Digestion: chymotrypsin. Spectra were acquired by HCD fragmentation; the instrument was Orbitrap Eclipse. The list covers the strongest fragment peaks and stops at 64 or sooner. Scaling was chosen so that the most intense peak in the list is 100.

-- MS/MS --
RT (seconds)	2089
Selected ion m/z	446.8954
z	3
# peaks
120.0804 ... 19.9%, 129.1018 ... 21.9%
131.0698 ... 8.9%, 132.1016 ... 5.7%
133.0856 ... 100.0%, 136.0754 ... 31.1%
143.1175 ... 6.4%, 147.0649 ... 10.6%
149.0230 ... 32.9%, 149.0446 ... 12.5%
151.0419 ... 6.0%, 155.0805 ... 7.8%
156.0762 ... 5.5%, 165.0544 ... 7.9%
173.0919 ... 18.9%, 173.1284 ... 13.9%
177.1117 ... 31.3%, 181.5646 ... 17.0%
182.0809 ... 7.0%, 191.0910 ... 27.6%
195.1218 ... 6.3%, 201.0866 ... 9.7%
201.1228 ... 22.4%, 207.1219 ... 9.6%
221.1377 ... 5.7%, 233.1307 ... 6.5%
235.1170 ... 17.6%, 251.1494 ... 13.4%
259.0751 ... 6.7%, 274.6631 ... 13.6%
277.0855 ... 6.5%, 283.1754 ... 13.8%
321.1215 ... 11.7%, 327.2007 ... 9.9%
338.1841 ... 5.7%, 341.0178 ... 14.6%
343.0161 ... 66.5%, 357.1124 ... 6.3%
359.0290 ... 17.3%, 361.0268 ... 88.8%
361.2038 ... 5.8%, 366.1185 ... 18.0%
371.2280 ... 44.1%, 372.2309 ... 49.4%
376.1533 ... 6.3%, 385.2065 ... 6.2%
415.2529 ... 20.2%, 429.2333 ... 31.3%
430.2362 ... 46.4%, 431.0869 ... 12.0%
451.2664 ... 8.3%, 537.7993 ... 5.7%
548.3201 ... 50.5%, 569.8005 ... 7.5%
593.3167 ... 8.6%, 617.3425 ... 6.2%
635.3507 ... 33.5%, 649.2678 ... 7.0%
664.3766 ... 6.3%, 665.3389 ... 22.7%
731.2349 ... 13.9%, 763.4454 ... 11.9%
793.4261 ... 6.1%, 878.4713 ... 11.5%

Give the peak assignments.
182.0809: y1 +Y; 338.1841: y2 +R; 451.2664: y3 +I; 548.3201: y4 +P; 274.6631: y4++; 635.3507: y5 +S; 763.4454: y6 +K; 878.4713: y7 +D; 569.8005: y9++ +M(ox)L; 201.0866: b2 +AE; 617.3425: y5-H2O; 537.7993: y9-CH4SO++; 173.0919: a2; 136.0754: imm(Y)

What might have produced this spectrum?
AEM(ox)LDKSPIRY [99%]

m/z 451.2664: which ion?
m/z 451.2664 = y3; the last 3 residues (IRY), charge 1+.